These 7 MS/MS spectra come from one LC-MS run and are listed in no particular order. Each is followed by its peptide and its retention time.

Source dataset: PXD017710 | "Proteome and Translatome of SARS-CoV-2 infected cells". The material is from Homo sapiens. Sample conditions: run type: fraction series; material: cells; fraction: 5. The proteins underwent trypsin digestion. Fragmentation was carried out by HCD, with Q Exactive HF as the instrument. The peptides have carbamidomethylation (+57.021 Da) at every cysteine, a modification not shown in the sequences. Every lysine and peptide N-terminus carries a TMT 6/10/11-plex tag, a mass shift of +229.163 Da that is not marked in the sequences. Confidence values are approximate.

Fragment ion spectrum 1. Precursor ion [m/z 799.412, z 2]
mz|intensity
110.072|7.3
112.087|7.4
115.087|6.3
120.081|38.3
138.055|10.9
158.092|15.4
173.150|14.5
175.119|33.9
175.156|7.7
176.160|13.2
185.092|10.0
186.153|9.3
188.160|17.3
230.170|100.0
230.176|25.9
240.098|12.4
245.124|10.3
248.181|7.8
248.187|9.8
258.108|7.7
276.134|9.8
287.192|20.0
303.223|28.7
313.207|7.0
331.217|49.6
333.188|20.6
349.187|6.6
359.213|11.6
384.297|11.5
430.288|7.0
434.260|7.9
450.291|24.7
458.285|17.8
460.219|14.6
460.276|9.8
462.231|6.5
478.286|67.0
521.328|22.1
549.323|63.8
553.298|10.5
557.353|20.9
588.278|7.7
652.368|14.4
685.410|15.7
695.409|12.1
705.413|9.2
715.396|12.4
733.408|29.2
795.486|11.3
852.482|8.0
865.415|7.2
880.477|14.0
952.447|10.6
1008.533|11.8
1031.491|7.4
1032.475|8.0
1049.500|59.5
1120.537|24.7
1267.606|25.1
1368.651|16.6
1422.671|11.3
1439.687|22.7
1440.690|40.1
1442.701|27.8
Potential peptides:
  TFAPSFQQEASR (confidence 0.99)
Explained peaks: [(112.087, "Imm-R-NH3"), (120.081, "Imm-F"), (158.092, "y_1-NH3"), (175.119, "y_1"), (185.092, "internal PS"), (230.170, "tag ion"), (240.098, "internal QE-H2O"), (245.124, "y_2-NH3"), (258.108, "internal QE"), (276.134, "internal FQ"), (303.223, "a_1"), (331.217, "b_1"), (333.188, "y_3"), (450.291, "a_2"), (460.219, "internal PSFQ"), (460.276, "b_2-H2O"), (462.231, "y_4"), (478.286, "b_2"), (521.328, "a_3"), (549.323, "b_3"), (588.278, "internal PSFQQ"), (705.413, "a_5"), (715.396, "b_5-H2O"), (733.408, "b_5"), (852.482, "a_6"), (865.415, "y_7"), (880.477, "b_6"), (952.447, "y_8"), (1008.533, "b_7"), (1031.491, "y_9-H2O"), (1032.475, "y_9-NH3"), (1049.500, "y_9"), (1120.537, "y_10"), (1267.606, "y_11")]
RT (min): 55.1

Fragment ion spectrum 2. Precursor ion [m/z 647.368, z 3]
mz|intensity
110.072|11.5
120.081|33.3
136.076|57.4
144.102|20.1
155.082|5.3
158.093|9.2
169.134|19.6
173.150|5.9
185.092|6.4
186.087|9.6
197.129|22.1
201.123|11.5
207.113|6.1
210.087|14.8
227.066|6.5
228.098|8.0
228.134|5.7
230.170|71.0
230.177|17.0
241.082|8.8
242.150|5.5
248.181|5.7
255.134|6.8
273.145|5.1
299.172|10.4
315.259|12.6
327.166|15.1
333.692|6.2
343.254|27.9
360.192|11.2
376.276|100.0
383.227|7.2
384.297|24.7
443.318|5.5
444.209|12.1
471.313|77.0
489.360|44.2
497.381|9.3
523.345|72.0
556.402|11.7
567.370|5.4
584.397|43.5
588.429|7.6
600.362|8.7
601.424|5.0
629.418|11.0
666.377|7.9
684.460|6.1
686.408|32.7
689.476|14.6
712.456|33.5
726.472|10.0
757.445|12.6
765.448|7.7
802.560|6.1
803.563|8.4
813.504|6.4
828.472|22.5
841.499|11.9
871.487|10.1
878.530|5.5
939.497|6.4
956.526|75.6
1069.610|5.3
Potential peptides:
  IQLQEDINAYFK (confidence 0.99)
Explained peaks: [(120.081, "Imm-F"), (136.076, "Imm-Y"), (158.093, "internal NA-CO"), (186.087, "internal NA"), (228.134, "internal IN"), (230.170, "tag ion"), (242.150, "internal QL"), (299.172, "internal INA"), (315.259, "a_1"), (343.254, "b_1"), (376.276, "y_1"), (443.318, "a_2"), (471.313, "b_2"), (523.345, "y_2"), (556.402, "a_3"), (567.370, "b_3-NH3"), (584.397, "b_3"), (684.460, "a_4"), (686.408, "y_3"), (712.456, "b_4"), (757.445, "y_4"), (813.504, "a_5"), (841.499, "b_5"), (871.487, "y_5"), (939.497, "b_6-NH3"), (956.526, "b_6"), (1069.610, "b_7")]
RT (min): 118.0

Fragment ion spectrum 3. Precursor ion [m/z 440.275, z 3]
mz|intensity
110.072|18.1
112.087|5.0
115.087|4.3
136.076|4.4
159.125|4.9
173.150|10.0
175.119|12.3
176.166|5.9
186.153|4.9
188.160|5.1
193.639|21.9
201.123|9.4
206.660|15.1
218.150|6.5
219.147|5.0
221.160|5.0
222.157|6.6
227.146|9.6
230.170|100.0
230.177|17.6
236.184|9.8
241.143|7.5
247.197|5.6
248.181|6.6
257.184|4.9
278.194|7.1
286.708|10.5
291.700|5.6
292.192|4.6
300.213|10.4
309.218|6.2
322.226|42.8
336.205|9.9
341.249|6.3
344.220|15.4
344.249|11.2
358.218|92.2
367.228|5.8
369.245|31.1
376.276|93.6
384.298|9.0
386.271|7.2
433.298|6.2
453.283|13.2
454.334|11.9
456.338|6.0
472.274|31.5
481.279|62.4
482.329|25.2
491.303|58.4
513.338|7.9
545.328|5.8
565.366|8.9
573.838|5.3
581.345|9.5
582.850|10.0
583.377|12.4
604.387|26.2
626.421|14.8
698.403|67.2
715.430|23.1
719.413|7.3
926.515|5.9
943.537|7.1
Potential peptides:
  RLTDLDK (confidence 0.99)
Explained peaks: [(112.087, "Imm-R-NH3"), (193.639, "b_1²⁺"), (230.170, "tag ion"), (291.700, "b_3-H2O²⁺"), (292.192, "b_3-NH3²⁺"), (358.218, "b_4²⁺"), (376.276, "y_1"), (386.271, "b_1"), (472.274, "b_6²⁺"), (482.329, "b_2-NH3"), (491.303, "y_2"), (583.377, "b_3-NH3"), (604.387, "y_3"), (698.403, "b_4-NH3"), (715.430, "b_4"), (719.413, "y_4"), (926.515, "b_6-NH3"), (943.537, "b_6")]
RT (min): 38.5

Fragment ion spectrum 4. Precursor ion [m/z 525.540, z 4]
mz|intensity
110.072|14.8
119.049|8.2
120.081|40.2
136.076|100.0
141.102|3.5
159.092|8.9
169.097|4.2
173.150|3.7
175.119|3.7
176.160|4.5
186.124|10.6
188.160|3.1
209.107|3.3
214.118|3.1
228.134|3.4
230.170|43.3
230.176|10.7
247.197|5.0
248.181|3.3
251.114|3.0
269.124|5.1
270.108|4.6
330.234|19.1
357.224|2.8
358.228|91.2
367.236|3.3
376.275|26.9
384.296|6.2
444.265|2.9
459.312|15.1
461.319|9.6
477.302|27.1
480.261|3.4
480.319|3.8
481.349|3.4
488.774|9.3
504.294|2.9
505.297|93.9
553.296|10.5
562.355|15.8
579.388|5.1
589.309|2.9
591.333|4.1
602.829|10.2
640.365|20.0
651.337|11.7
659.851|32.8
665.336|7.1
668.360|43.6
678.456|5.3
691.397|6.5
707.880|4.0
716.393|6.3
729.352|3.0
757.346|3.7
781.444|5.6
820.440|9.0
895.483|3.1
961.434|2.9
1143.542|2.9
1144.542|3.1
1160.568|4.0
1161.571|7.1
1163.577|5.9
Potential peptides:
  QFYINVEREEWK (confidence 0.99)
Explained peaks: [(120.081, "Imm-F"), (136.076, "Imm-Y"), (159.092, "Imm-W"), (186.124, "internal NV-CO"), (214.118, "internal NV"), (228.134, "internal IN"), (230.170, "tag ion"), (330.234, "a_1"), (358.228, "b_1"), (376.275, "y_1"), (477.302, "a_2"), (480.261, "y_5-NH3²⁺"), (488.774, "y_5²⁺"), (505.297, "b_2"), (553.296, "y_6²⁺"), (562.355, "y_2"), (602.829, "y_7²⁺"), (651.337, "b_3-NH3"), (659.851, "y_8²⁺"), (668.360, "b_3"), (691.397, "y_3"), (707.880, "y_9-NH3²⁺"), (716.393, "y_9²⁺"), (781.444, "b_4"), (820.440, "y_4"), (895.483, "b_5")]
RT (min): 86.0

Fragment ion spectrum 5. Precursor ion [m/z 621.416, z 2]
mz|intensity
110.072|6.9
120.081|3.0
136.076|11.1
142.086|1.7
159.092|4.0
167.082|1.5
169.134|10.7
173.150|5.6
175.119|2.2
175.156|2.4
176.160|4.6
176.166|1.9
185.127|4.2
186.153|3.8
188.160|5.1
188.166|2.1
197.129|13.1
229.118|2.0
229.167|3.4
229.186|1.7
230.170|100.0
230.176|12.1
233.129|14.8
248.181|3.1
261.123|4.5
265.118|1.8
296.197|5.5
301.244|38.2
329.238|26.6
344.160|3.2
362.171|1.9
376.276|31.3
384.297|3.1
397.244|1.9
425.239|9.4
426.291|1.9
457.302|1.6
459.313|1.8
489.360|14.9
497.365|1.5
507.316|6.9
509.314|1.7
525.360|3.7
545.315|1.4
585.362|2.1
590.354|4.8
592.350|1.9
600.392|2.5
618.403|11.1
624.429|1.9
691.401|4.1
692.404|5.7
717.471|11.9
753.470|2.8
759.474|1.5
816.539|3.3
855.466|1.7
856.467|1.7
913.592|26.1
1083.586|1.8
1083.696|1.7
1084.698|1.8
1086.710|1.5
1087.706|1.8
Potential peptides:
  VPVVEIK (confidence 0.99)
Explained peaks: [(230.170, "tag ion"), (296.197, "internal PVV"), (301.244, "a_1"), (329.238, "b_1"), (376.276, "y_1"), (425.239, "internal PVVE"), (426.291, "b_2"), (457.302, "y_6²⁺"), (489.360, "y_2"), (497.365, "a_3"), (525.360, "b_3"), (600.392, "y_3-H2O"), (618.403, "y_3"), (624.429, "b_4"), (717.471, "y_4"), (753.470, "b_5"), (816.539, "y_5"), (913.592, "y_6")]
RT (min): 78.1

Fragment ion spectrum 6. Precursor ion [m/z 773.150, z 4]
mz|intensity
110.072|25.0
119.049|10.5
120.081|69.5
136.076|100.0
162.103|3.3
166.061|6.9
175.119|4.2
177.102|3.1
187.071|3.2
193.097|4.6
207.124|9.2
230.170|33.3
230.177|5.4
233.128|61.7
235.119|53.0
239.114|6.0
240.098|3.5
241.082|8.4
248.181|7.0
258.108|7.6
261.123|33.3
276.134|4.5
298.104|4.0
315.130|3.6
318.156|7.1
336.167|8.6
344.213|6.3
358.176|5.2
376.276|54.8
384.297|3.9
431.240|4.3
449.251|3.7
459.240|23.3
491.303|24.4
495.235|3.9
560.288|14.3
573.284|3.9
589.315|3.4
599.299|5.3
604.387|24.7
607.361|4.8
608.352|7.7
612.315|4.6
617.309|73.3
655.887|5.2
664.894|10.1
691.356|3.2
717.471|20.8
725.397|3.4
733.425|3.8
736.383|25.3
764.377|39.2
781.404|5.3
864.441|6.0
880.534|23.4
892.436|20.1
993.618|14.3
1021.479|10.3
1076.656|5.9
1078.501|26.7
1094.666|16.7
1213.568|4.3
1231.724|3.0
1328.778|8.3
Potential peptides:
  NDTGFQEGYPYPYPHTLYLLDK (confidence 0.99)
Explained peaks: [(110.072, "Imm-H"), (120.081, "Imm-F"), (136.076, "Imm-Y"), (187.071, "internal EG"), (207.124, "internal PH-CO"), (230.170, "tag ion"), (233.128, "internal YP-CO"), (235.119, "internal PH"), (239.114, "internal HT"), (240.098, "internal QE-H2O"), (258.108, "internal QE"), (261.123, "internal YP"), (276.134, "internal FQ"), (315.130, "internal QEG"), (318.156, "internal PHT-H2O"), (336.167, "internal PHT"), (344.213, "b_1"), (358.176, "internal PYP"), (376.276, "y_1"), (449.251, "internal PHTL"), (459.240, "b_2"), (491.303, "y_2"), (495.235, "internal PYPH"), (560.288, "b_3"), (589.315, "a_4"), (599.299, "b_4-H2O"), (604.387, "y_3"), (607.361, "y_8-H2O²⁺"), (612.315, "internal PHTLY"), (617.309, "b_4"), (655.887, "y_9-H2O²⁺"), (664.894, "y_9²⁺"), (717.471, "y_4"), (725.397, "internal PHTLYL"), (736.383, "a_5"), (764.377, "b_5"), (864.441, "a_6"), (880.534, "y_5"), (892.436, "b_6"), (993.618, "y_6"), (1021.479, "b_7"), (1076.656, "y_7-H2O"), (1078.501, "b_8"), (1094.666, "y_7"), (1231.724, "y_8"), (1328.778, "y_9")]
RT (min): 115.7

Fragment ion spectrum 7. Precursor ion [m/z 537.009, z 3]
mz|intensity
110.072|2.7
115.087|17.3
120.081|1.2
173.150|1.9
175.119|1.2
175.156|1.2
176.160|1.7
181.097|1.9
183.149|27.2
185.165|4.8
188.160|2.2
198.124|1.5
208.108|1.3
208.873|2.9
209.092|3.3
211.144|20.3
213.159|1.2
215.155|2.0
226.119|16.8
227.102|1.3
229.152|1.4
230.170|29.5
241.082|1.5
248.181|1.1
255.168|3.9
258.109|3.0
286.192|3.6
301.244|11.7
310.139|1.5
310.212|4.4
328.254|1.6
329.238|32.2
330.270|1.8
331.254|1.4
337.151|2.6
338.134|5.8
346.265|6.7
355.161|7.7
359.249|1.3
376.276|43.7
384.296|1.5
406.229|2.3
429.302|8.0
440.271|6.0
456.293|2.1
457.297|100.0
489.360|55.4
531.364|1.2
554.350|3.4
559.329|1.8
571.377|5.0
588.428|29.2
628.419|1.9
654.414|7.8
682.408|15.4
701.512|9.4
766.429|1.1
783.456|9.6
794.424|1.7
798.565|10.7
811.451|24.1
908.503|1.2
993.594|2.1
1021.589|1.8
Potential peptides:
  VQPQEPLVLK (confidence 0.99)
Explained peaks: [(183.149, "internal PL-CO"), (185.165, "internal LV-CO"), (198.124, "internal QP-CO"), (209.092, "internal EP-H2O"), (211.144, "internal PL"), (213.159, "internal LV"), (226.119, "internal QP"), (227.102, "internal EP"), (230.170, "tag ion"), (258.109, "internal QE"), (301.244, "a_1"), (310.212, "internal PLV"), (329.238, "b_1"), (337.151, "internal PQE-H2O"), (355.161, "internal PQE"), (359.249, "y_1-NH3"), (376.276, "y_1"), (429.302, "a_2"), (440.271, "b_2-NH3"), (457.297, "b_2"), (489.360, "y_2"), (554.350, "b_3"), (588.428, "y_3"), (654.414, "a_4"), (682.408, "b_4"), (701.512, "y_4"), (783.456, "a_5"), (794.424, "b_5-NH3"), (798.565, "y_5"), (811.451, "b_5"), (908.503, "b_6"), (993.594, "a_7"), (1021.589, "b_7")]
RT (min): 77.4